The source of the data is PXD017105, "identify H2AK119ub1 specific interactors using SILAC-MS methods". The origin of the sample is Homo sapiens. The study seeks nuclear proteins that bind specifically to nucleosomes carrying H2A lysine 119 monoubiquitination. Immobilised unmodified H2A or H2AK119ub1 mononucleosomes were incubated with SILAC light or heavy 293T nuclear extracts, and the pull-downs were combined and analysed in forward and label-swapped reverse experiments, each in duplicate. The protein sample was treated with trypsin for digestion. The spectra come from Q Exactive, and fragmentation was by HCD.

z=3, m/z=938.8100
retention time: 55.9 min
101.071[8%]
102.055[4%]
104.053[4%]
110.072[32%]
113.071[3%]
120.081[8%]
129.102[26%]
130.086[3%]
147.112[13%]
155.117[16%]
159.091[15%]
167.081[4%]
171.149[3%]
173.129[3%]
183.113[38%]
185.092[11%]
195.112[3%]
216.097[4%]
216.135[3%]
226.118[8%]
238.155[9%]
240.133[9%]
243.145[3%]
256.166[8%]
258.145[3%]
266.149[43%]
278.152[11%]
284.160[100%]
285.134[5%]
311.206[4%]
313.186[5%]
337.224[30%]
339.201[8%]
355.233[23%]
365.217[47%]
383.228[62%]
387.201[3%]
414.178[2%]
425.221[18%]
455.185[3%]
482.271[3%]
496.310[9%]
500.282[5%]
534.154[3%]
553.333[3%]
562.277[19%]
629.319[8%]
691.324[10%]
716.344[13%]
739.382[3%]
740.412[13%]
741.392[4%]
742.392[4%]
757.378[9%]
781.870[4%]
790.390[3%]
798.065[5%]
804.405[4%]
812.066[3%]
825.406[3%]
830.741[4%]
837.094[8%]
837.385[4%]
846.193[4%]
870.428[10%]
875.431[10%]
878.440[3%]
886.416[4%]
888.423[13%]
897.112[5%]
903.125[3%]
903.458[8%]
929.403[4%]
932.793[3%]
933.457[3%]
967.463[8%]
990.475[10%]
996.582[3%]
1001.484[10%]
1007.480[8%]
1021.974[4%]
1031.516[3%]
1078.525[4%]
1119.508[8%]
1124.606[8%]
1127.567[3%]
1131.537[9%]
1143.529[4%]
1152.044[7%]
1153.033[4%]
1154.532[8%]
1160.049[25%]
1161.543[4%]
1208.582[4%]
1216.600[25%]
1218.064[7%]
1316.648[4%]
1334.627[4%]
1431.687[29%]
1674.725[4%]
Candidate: (+26.02)-VGTVIGSNKLEQMPSKEDAIEHFMK
Match confidence: 90%
Also possible: nothing close
Source protein: Poly [ADP-ribose] polymerase 1 (PARP1, P09874)
Measured neutral mass: 2813.408 Da
Order not shown by the fragments: S7-Q12, S15-K16
Labelled peaks: 101.07 -> immonium Q, 102.06 -> immonium E, 104.05 -> immonium M, 110.07 -> immonium H, 120.08 -> immonium F, 129.10 -> y1-H2O, 130.09 -> y1-NH3, 147.11 -> y1, 155.12 -> a2, 167.08 -> int PS-H2O, 183.11 -> b2, 185.09 -> int PS, 216.14 -> int SK, 240.13 -> int KE-H2O, 243.15 -> int NK, 256.17 -> a3, 258.15 -> int KE, 266.15 -> b3-H2O, 278.15 -> y2, 284.16 -> b3, 285.13 -> int HF, 313.19 -> int PSK, 355.23 -> a4, 365.22 -> b4-H2O, 383.23 -> b4, 414.18 -> int EHF, 425.22 -> y3, 496.31 -> b5, 553.33 -> b6, 562.28 -> y4, 691.32 -> y5, 716.34 -> y12(2+), 781.87 -> y13(2+), 804.41 -> y6, 837.39 -> y14-NH3(2+), 875.43 -> y7, 897.11 -> y24(3+), 932.79 -> precursor-H2O(3+), 990.48 -> y8, 1119.51 -> y9, 1131.54 -> y19(2+), 1160.05 -> y20(2+), 1216.60 -> y21(2+), 1316.65 -> y23(2+), 1334.63 -> y11, 1431.69 -> y12